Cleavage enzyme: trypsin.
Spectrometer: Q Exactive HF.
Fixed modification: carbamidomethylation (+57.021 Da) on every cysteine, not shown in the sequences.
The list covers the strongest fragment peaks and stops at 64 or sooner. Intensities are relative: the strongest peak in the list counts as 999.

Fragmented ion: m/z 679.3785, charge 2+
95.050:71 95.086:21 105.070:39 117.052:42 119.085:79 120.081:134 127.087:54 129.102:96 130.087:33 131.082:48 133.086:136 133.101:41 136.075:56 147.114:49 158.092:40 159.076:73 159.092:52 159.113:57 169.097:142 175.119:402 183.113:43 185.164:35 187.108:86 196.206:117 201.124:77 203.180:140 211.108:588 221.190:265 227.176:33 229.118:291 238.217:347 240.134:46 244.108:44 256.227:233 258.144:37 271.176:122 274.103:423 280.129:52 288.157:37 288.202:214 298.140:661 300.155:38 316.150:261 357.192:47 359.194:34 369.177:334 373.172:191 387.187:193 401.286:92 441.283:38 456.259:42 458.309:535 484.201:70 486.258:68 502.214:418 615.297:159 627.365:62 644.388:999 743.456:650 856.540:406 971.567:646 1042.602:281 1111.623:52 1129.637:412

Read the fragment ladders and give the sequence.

At charge 2+, a precursor m/z of 679.3785 gives a neutral mass of 1356.742 Da.

The y ions, taken from the C-terminus, build up from water plus a proton (19.018):
y1 175.119: +156.101 = R
y2 288.202: +113.083 = L/I
y3 401.286: +113.084 = L/I
y4 458.309: +57.023 = G
y5 644.388: +186.079 = W
y6 743.456: +99.068 = V
y7 856.540: +113.084 = L/I
y8 971.567: +115.027 = D
y9 1042.602: +71.035 = A
y10 1129.637: +87.035 = S
Intact peptide (MH+) less the final y ion: 228.11 = a gap that could be D + L/I, or E + V, or M + P

Stepping through the b ions from the N-terminus, beginning from a proton (1.007):
b2 229.118: +228.111 = a gap that could be D + L/I, or E + V, or M + P
b3 316.150: +87.032 = S
b4 387.187: +71.037 = A
b5 502.214: +115.027 = D
b6 615.297: +113.083 = L/I

So far the sequence reads [228.111 Da]SADLVWGLLR, with masses in place of the unread parts. L = Leu or Ile.

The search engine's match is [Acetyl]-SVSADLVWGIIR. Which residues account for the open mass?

The gap of 228.111 is [Acetyl]-SV, calculated 228.111.
Its calculated mass is 1356.740 Da, and the precursor gives 1356.742.

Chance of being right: 0.99
Annotated peaks: internal SA-CO (131.082); y1-NH3 (158.092); internal SA (159.076); immonium W (159.092); internal VS-CO (159.113); internal VS-H2O (169.097); y1 (175.119); internal VS (187.108); a2 (201.124); b2-H2O (211.108); internal II (227.176); b2 (229.118); internal VSA-H2O (240.134); internal WG (244.108); internal VSA (258.144); y2-NH3 (271.176); internal SAD (274.103); a3 (288.157); y2 (288.202); b3-H2O (298.140); internal ADL (300.155); b3 (316.150); internal WGI (357.192); a4 (359.194); b4-H2O (369.177); internal VSAD (373.172); b4 (387.187); y3 (401.286); y4-NH3 (441.283); internal LVWG (456.259); y4 (458.309); b5-H2O (484.201); b5 (502.214); b6 (615.297); y5-NH3 (627.365); y5 (644.388); y6 (743.456); y7 (856.540); y8 (971.567); y9 (1042.602); y10-H2O (1111.623); y10 (1129.637)